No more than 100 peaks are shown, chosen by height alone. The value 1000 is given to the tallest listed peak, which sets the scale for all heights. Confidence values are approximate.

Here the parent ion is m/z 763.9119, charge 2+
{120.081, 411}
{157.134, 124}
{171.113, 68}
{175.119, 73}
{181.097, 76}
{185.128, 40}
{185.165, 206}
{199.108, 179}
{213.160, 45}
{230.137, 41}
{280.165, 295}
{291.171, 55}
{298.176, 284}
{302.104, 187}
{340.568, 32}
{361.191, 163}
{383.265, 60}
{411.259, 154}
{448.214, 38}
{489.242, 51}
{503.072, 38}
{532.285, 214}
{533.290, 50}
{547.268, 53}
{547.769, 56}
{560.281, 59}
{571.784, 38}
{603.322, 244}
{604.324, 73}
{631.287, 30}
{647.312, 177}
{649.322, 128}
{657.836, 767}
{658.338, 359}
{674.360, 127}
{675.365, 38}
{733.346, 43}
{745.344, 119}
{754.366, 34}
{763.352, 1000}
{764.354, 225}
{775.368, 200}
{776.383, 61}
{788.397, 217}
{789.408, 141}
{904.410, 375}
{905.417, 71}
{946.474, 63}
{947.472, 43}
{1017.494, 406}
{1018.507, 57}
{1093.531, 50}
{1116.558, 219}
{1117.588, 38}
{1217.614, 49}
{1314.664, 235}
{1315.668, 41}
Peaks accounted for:
171.113: internal-PT-CO
175.119: y1
181.097: internal-PT-H2O
185.165: a2
199.108: internal-PT
213.160: b2
280.165: internal-VPT-H2O
298.176: internal-VPT
383.265: a4
411.259: b4
489.242: y4
560.281: y5
647.312: y6
649.322: y12-NH3^2
657.836: y12^2
658.338: y12^2 iso1
775.368: y7
904.410: y8
905.417: y8 iso1
1017.494: y9
1116.558: y10
1217.614: y11
1314.664: y12
1315.668: y12 iso1
Best match: LVPTVIEQSAQGER
Certainty: almost certain
Molecular formula: C65H111N19O23; Monoisotopic mass: 1525.8100 Da; Precursor mass error: -0.5 ppm; Share of listed intensity explained: 52%; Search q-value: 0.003; Protein match: ATP-dependent Clp protease proteolytic subunit (clpP, A0A3S6QMX2); Location: 3-16; Protein's organism: Liquorilactobacillus hordei; Measured neutral mass: 1525.809 Da; Specificity: one end was not made by the enzyme

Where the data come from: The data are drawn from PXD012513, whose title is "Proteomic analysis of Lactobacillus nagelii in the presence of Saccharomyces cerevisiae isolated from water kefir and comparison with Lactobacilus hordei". The sample: organism: Liquorilactobacillus hordei; strain: TMW 1.1822; material: whole culture cells; treatment: none (single culture); time: 10 hour; medium: water kefir medium. Peptides were produced with trypsin as the protease. Peptides were fragmented with HCD and the spectra were recorded on Q Exactive HF.